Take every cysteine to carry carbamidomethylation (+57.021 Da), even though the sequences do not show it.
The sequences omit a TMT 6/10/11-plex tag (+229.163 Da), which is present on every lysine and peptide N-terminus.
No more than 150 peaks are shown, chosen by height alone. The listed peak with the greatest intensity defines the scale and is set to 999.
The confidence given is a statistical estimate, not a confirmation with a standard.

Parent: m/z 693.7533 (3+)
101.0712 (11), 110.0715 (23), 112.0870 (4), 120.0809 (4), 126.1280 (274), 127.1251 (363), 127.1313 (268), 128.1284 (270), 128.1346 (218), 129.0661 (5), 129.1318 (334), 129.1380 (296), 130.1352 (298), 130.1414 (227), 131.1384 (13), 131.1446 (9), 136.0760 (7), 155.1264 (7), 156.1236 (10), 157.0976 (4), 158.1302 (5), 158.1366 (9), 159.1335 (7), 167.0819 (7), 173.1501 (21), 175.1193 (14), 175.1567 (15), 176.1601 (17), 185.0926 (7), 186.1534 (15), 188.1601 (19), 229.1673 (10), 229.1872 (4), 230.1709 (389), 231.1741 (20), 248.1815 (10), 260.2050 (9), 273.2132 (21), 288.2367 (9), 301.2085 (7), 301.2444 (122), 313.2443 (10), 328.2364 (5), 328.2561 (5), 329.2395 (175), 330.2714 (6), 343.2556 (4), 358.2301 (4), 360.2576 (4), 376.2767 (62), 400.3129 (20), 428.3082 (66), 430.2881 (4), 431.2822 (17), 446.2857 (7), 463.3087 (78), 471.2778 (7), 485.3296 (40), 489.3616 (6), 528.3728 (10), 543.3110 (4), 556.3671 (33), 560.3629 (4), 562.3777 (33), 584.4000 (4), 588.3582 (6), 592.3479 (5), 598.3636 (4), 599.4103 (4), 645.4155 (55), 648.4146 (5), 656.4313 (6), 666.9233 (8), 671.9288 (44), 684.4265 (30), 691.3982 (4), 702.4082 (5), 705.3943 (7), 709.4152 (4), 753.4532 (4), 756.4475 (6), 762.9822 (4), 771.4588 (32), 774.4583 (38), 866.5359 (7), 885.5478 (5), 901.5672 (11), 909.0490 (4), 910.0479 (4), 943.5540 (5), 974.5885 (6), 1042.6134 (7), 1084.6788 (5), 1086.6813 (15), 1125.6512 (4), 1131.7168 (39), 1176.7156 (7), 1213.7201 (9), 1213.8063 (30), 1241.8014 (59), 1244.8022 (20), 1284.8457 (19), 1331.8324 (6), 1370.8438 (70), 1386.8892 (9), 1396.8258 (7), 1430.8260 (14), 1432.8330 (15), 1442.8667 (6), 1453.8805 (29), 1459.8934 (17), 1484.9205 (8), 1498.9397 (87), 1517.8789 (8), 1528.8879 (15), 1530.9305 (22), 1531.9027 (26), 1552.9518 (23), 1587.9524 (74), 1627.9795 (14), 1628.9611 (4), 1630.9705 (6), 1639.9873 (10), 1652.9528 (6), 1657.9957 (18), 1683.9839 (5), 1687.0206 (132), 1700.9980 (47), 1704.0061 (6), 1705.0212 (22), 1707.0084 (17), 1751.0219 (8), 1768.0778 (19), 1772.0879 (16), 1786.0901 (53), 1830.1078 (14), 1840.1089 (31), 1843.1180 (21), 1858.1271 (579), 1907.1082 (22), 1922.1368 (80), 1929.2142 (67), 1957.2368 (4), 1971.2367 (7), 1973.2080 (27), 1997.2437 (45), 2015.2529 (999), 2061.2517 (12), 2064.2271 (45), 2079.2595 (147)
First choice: VVGAQSLKEM(ox)VSK (confidence 0.99)
Molecular formula: C83[13C]12H166N19[15N]3O26S; Theoretical neutral mass: 2078.2378 Da; Intensity explained: 61%; Bond coverage: 12 of 12; Protein match: 6-phosphogluconate dehydrogenase, decarboxylating (PGD, P52209); Taxon: Homo sapiens; Measured neutral mass: 2078.238 Da
Assigned peaks: Imm-Q at 101.07; tag reporter at 126.13; tag reporter at 127.13; tag reporter at 127.13; tag reporter at 128.13; tag reporter at 128.13; tag reporter at 129.13; tag reporter at 129.14; tag reporter at 130.14; tag reporter at 130.14; tag reporter at 131.14; tag reporter at 131.14; cleaved tag at 230.17; cleaved tag M+1 at 231.17; a1 at 301.24; b1 at 329.24; y1 at 376.28; a2 at 400.31; b2 at 428.31; y2-NH3 at 446.29; y2 at 463.31; b3 at 485.33; a4 at 528.37; b4 at 556.37; y3 at 562.38; y6^2 at 598.36; y4-CH4SO at 645.42; a5 at 656.43; b5 at 684.43; y4-H2O at 691.40; y4 at 709.42; b6-H2O at 753.45; b6 at 771.46; y5-CH4SO at 774.46; b7-H2O at 866.54; y6-CH4SO at 1131.72; a8 at 1213.81; b8 at 1241.80; y7-CH4SO at 1244.80; y8-CH4SO at 1331.83; b9 at 1370.84; b10-CH4SO at 1453.88; y9-CH4SO at 1459.89; b10 at 1517.88; y10-CH4SO at 1530.93; b11-CH4SO at 1552.95; y11-CH4SO at 1587.95; b12-CH4SO at 1639.99; y12-CH4SO at 1687.02; y12 at 1751.02; parent at 2079.26

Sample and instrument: The material is from Homo sapiens. Sample conditions: strain: iPSC line with NKX2-1 GFP and SFTPC tdTomato reporters; material: iPSC-derived alveolar epithelial type 2 cells; genotype: doxycycline-inducible KRAS G12D in AAVS1; extract: whole proteome; tmt mix: doxycycline vs vehicle. Peptides were produced with trypsin as the protease. Spectra were acquired on Q Exactive HF-X. Fragments with a clear isotope pattern were recalculated as singly charged ions.